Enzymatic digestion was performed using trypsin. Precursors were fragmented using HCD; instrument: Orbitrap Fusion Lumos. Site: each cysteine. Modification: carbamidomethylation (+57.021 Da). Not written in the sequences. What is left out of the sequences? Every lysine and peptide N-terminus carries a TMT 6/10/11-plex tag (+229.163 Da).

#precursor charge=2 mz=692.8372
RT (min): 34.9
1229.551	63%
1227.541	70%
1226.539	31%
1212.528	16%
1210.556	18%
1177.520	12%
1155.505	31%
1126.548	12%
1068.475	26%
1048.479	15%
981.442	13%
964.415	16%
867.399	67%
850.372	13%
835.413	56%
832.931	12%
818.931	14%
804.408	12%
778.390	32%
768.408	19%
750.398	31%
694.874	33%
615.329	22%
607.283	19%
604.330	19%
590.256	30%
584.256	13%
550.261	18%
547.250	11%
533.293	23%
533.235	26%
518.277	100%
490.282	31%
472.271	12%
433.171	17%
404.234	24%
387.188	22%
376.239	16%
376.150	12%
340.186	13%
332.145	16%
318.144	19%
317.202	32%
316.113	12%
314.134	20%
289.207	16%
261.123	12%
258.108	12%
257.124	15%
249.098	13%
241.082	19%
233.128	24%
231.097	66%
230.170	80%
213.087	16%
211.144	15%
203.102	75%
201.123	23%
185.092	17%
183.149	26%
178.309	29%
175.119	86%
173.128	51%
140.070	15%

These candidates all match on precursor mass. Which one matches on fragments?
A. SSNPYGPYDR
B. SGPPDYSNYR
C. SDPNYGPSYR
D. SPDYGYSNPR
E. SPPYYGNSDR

Option A. Number of matched b and y ions: 13 for A, 4 for B, 4 for C, 4 for D and 4 for E.

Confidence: confident, 99%
Identified fragments: y1 175.119; y4 550.261; y5 607.283; y7 867.399; y8 981.442; y9 1068.475; b1 317.202; b2 404.234; b3 518.277; b4 615.329; b5 778.390; b6 835.413; b9 1210.556; y4-NH3 533.235; y5-NH3 590.256; y7-NH3 850.372; y8-NH3 964.415; a1 289.207; a2 376.239; a3 490.282; a5 750.398; internal-PYG 318.144; internal-PYD 376.150; internal-GPYD 433.171; intact tag 230.170